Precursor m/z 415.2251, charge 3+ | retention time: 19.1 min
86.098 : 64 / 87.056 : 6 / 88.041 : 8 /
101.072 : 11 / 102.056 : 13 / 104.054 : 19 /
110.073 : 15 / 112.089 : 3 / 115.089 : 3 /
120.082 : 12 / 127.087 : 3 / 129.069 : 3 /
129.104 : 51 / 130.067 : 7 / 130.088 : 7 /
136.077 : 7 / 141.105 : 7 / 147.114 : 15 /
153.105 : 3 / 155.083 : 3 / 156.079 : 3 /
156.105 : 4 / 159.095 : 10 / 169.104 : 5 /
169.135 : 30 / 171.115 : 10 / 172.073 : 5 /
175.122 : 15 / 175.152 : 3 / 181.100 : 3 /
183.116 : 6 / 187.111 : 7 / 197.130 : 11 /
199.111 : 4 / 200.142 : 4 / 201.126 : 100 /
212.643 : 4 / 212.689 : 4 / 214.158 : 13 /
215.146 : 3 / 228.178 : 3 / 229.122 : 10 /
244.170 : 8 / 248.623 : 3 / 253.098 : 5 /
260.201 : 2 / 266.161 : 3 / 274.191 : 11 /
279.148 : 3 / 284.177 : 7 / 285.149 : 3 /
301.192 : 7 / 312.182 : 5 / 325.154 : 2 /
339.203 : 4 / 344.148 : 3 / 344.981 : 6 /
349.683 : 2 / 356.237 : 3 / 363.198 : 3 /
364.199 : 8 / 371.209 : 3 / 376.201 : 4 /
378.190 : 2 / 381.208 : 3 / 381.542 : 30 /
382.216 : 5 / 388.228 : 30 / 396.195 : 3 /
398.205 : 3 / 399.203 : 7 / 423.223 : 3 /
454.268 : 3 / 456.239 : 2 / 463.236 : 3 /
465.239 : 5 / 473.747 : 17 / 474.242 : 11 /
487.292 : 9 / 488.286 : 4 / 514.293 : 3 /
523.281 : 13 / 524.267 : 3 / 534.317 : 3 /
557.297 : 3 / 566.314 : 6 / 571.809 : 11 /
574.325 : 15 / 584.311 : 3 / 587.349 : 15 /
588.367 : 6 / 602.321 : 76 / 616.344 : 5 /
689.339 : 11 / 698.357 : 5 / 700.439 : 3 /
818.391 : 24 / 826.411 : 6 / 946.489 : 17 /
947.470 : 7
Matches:
1. TPVKEDWNVR - 0.99
PTMs: none; Calculated mass: 1242.6357 Da; Precursor error: +14.3 ppm; Share of listed intensity explained: 27%; Backbone bonds with an ion: 9 of 9; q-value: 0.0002; Protein match: General transcription factor II-I (GTF2I, P78347); Peptide ends: one end was not made by the enzyme
Ions assigned:
87.056	Imm-N
88.041	Imm-D
102.056	Imm-E
112.089	Imm-R-NH3
159.095	Imm-W
171.115	a2
175.122	y1
181.100	b2-H2O
199.111	b2
274.191	y2
279.148	y4-NH3 2+
371.209	y3-NH3
381.542	y9 3+
388.228	y3
465.239	y7-NH3 2+
473.747	y7 2+
523.281	y8 2+
557.297	y4-NH3
571.809	y9 2+
574.325	y4
689.339	y5
818.391	y6
946.489	y7

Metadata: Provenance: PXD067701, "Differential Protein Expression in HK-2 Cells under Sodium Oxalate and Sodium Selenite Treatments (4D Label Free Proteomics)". Sample: Homo sapiens. Proteolysis: trypsin. The instrument was Q Exactive, and the fragmentation method was HCD.